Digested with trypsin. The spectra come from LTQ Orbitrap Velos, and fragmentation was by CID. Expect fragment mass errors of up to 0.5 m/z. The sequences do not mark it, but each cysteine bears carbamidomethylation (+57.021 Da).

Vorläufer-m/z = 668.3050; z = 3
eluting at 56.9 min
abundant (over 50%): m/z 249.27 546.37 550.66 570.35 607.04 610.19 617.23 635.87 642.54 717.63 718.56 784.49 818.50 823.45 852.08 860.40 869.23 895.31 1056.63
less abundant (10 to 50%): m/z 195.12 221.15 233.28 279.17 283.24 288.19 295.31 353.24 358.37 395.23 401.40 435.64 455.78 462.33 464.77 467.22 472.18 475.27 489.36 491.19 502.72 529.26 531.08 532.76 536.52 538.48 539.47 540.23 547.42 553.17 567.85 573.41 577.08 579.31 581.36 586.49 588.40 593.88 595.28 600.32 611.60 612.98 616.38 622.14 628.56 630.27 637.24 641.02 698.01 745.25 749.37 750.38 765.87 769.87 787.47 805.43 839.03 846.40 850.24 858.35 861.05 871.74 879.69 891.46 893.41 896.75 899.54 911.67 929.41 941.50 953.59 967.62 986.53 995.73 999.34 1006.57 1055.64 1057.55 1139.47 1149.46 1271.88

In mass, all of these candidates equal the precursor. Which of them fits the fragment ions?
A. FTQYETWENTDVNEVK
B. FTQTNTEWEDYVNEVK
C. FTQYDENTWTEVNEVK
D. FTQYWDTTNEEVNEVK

FTQYDENTWTEVNEVK, choice C.

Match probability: 99%
What each peak is: 221.15 = a2; 249.27 = b2; 489.36 = y4; 502.72 = y8++; 588.40 = y5; 717.63 = y6; 784.49 = b6; 818.50 = y7; 879.69 = b14++